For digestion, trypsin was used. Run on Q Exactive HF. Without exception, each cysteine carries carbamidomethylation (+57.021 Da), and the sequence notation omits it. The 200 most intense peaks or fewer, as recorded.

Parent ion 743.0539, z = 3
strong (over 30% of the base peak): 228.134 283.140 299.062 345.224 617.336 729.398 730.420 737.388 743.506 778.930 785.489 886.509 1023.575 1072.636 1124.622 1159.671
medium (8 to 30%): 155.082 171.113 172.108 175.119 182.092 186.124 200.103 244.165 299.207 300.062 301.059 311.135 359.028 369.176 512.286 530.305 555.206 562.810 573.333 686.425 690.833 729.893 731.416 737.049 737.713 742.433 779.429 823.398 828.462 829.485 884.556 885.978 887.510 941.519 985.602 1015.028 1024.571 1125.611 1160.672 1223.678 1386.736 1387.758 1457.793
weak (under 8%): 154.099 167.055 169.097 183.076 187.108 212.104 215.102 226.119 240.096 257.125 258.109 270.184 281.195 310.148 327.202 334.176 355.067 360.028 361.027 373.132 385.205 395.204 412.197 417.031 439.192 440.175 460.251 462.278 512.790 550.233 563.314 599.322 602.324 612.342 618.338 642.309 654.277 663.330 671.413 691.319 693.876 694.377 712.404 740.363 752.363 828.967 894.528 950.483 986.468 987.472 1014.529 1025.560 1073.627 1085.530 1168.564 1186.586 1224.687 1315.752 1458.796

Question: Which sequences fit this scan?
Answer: QAGAEDVVAYVTHGVLSGGAVAR
Est. probability: 99%

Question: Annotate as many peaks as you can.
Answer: 175.119 y1, 345.224 y3, 530.305 y6, 617.336 y7, 730.420 y8, 829.485 y9, 886.509 y10, 1023.575 y11, 512.286 y11(2+), 1124.622 y12, 562.810 y12(2+), 1223.678 y13, 612.342 y13(2+), 1386.736 y14, 693.876 y14(2+), 1457.793 y15, 729.398 y15(2+), 778.930 y16(2+), 828.462 y17(2+), 885.978 y18(2+), 1014.529 y21(2+), 200.103 b2, 257.125 b3, 599.322 y7-H2O, 712.404 y8-H2O, 182.092 b2-H2O, 183.076 b2-NH3, 240.096 b3-NH3, 310.148 b4-H2O, 311.135 b4-NH3, 439.192 b5-H2O, 440.175 b5-NH3, 555.206 b6-NH3, 654.277 b7-NH3, 752.363 b8-H2O, 823.398 b9-H2O, 986.468 b10-H2O, 1085.530 b11-H2O, 1186.586 b12-H2O, 690.833 b14-H2O(2+), 691.319 b14-NH3(2+), 740.363 b15-H2O(2+), 172.108 a2, 737.049 precursor-H2O(3+), 737.388 precursor-NH3(3+), 171.113 internal VA, 187.108 internal DV-CO, 215.102 internal DV, 228.134 internal GAV, 258.109 internal GAE, 334.176 internal VAY, 373.132 internal GAED, 385.205 internal DVVA, 395.204 internal VTHG, 512.790 y11(2+) iso1, 563.314 y12(2+) iso1, 618.338 y7 iso1, 694.377 y14(2+) iso1, 729.893 y15(2+) iso1, 779.429 y16(2+) iso1, 828.967 y17(2+) iso1, 887.510 y10 iso1, 987.472 b10-H2O iso1, 1015.028 y21(2+) iso1, 1024.571 y11 iso1, 1224.687 y13 iso1, 1458.796 y15 iso1